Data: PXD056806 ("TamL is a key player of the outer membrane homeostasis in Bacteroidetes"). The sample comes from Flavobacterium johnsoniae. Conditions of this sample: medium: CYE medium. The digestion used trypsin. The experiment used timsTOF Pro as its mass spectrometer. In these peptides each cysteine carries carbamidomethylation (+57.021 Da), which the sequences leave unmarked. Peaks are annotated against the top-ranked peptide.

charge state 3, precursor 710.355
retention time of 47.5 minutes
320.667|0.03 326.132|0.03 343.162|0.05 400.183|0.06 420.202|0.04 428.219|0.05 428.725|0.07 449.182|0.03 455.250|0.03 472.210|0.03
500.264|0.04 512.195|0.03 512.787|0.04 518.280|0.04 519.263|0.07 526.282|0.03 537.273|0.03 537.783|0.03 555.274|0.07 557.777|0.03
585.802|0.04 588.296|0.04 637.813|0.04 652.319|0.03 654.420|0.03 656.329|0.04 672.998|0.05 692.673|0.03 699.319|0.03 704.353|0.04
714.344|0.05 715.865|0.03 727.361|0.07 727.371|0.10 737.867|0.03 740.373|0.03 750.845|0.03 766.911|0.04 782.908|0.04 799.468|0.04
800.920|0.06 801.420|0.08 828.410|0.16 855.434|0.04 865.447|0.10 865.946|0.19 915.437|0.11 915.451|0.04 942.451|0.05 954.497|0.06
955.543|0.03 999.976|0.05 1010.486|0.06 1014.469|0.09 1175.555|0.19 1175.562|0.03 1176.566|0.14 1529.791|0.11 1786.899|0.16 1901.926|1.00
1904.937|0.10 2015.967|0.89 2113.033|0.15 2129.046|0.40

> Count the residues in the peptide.
Number of residues: 20.

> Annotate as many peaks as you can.
y5 (555.274); y6 (656.329); y7 (727.361); y8 (828.410); y9 (915.437); y11 (1175.555); y12^2 (637.813); y13^2 (715.865); y14 (1529.791); y15^2 (800.920); y16^2 (865.447); y17 (1786.899); y18 (1901.926); y19 (2015.967); b3 (343.162); b4 (400.183); b7 (699.319); b8 (855.434); b8^2 (428.219); b9 (954.497); b10^2 (526.282); y5-H2O (537.273); y18-H2O^2 (942.451); y19-NH3^2 (999.976); b3-NH3 (326.132); b5-NH3 (512.195); precursor-H2O^3 (704.353); precursor (2129.046); y15^2 M+1 (801.420); y16^2 M+1 (865.946); y11 M+1 (1176.566)

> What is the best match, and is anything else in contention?
INDGEAVRVPYSTATGYTSK
Estimated probability: 0.99

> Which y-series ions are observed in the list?
y5, y6, y7, y8, y9, y11, y12, y13, y14, y15, y16, y17, y18 and y19.

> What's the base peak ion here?
m/z 1901.926 is due to y18, that is, the last 18 residues (DGEAVRVPYSTATGYTSK), charge 1+.